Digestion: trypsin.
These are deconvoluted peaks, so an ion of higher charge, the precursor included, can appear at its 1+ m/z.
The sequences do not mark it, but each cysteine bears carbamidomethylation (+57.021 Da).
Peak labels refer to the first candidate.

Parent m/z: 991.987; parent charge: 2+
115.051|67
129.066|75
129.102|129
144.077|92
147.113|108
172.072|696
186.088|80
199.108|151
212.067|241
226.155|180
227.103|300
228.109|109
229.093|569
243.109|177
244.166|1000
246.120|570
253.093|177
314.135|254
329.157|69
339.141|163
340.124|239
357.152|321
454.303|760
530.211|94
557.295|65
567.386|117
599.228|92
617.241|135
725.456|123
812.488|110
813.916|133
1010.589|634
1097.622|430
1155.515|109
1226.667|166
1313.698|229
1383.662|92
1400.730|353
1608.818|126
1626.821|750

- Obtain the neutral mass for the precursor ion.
  From (m/z − 1.00728) × 2 we get 1981.959 Da.

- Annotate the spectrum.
  147.11 [y1 +K], 244.17 [y2 +P], 454.30 [y4 +PL], 567.39 [y5 +L], 725.46 [y7 +GT], 812.49 [y8 +S], 1010.59 [y10 +PT], 1097.62 [y11 +S], 1226.67 [y12 +E], 1313.70 [y13 +S], 1400.73 [y14 +S], 1626.82 [y16 +PE], 813.92 [y16^2], 172.07 [b2 +NG], 229.09 [b3 +G], 357.15 [b4 +Q], 129.10 [y1-18], 226.16 [y2-18], 1608.82 [y16-18], 212.07 [b3-17], 339.14 [b4-18], 340.12 [b4-17], 144.08 [a2], 329.16 [a4], 115.05 [internal GG], 186.09 [internal GQ], 199.11 [internal PT], 227.10 [internal PE], 243.11 [internal GGQ], 314.14 [internal PES], 530.21 [internal PESSE], 557.30 [internal PTSGTL], 617.24 [internal PESSES]

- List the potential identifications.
  NGGQPESSESPTSGTLPLPK
ID confidence: 99%

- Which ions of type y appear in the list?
  y1, y2, y4, y5, y7, y8, y10, y11, y12, y13, y14 and y16.

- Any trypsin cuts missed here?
  Zero missed sites.

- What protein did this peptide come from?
  Brefeldin A-inhibited guanine nucleotide-exchange protein 1 isoform X1 (LOC118272918, A0A2H1V359, Spodoptera frugiperda), residues 50 to 69.